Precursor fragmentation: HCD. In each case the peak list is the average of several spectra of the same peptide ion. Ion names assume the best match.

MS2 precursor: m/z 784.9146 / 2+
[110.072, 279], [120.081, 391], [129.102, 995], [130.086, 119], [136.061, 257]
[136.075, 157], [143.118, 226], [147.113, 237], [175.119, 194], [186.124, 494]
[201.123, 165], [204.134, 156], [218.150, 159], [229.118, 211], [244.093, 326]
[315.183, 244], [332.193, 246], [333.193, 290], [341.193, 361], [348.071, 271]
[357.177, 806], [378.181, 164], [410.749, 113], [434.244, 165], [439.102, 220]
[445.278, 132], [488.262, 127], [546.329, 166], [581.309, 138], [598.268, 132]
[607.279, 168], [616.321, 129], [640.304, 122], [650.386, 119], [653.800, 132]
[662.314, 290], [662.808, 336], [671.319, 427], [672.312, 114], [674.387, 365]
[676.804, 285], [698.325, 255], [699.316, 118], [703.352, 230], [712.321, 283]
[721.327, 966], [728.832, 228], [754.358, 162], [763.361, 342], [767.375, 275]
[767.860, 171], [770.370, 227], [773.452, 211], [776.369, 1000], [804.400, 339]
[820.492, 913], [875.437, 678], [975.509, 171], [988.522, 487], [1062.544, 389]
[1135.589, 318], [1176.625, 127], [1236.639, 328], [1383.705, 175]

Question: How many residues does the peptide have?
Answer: The peptide is 15 residues long.

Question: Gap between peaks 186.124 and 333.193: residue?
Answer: They sit 147.069 apart, and that matches phenylalanine (F) (residue mass 147.068).

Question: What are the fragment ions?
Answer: y1 +K = 147.11 | y2 +G = 204.13 | y3 +H = 341.19 | y4 +F = 488.26 | y6 +GA = 616.32 | y7 +S = 703.35 | y8 +T = 804.40 | y9 +A = 875.44 | y10 +I = 988.52 | y11 +F = 1135.59 | y12 +T = 1236.64 | y13 +F = 1383.71 | b2 +GK = 186.12 | b3 +F = 333.19 | b4 +T = 434.24 | b5 +F = 581.31 | y1-H2O = 129.10 | y1-NH3 = 130.09 | b3-H2O = 315.18 | internal FIA = 332.19 | immonium H = 110.07 | immonium F = 120.08

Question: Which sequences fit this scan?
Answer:
* GKFTFIATSGAFHGK	99%